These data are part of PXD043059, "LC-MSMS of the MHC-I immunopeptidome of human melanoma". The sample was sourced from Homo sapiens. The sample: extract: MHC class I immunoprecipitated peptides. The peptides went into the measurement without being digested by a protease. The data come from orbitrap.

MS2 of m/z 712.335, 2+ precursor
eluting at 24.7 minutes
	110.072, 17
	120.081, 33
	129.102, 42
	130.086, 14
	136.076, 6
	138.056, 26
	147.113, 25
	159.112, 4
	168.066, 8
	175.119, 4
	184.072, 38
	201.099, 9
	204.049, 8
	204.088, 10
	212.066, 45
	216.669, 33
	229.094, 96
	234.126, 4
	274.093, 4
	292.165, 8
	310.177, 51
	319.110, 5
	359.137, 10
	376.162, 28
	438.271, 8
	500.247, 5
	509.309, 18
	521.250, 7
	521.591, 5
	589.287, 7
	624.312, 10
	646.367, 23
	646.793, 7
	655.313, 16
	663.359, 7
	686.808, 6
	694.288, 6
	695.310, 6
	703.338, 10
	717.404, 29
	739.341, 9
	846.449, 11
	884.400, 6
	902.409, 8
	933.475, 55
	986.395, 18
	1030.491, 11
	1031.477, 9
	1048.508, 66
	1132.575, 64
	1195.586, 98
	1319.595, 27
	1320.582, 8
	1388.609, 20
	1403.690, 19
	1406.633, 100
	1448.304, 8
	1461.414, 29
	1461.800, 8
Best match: NNFDSEAHAKYK (prob. 99%)
Modified residues: none; Chemical formula: C62H90N18O21; Explained intensity: 59%; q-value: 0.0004; Species: Homo sapiens; Precursor neutral mass: 1422.655 Da
Identified fragments: 147.113 = y1, 310.177 = y2, 438.271 = y3, 509.309 = y4, 646.367 = y5, 717.404 = y6, 846.449 = y7, 933.475 = y8, 1048.508 = y9, 1195.586 = y10, 655.313 = y11²⁺, 229.094 = b2, 376.162 = b3, 986.395 = b9, 129.102 = y1-H2O, 130.086 = y1-NH3, 292.165 = y2-H2O, 1030.491 = y9-H2O, 1031.477 = y9-NH3, 589.287 = y10-H2O²⁺, 212.066 = b2-NH3, 359.137 = b3-NH3, 201.099 = a2, 110.072 = H immonium, 120.081 = F immonium, 136.076 = Y immonium